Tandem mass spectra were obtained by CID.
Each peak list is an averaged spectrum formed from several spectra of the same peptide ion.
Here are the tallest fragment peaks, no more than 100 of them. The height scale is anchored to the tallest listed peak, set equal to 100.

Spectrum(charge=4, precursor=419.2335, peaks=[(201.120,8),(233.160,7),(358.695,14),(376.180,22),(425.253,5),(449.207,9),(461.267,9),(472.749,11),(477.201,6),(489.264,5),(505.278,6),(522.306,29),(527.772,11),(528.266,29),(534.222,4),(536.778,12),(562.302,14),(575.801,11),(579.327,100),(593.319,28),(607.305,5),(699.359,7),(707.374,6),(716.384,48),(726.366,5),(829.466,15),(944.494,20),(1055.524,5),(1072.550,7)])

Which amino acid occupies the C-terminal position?
Arginine, symbol R.

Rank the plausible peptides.
1. FLDILQDLHGPHLR	99%

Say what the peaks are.
a2 233.160, y6 2+ 358.695, b3 376.180, y3 425.253, a4 461.267, y8 2+ 472.749, b4 489.264, y4-NH3 505.278, y4 522.306, y9-H2O 2+ 527.772, y9-NH3 2+ 528.266, y9 2+ 536.778, y5-NH3 562.302, y5 579.327, y10 2+ 593.319, y6-NH3 699.359, y12 2+ 707.374, y6 716.384, y7 829.466, y8 944.494, y9-NH3 1055.524, y9 1072.550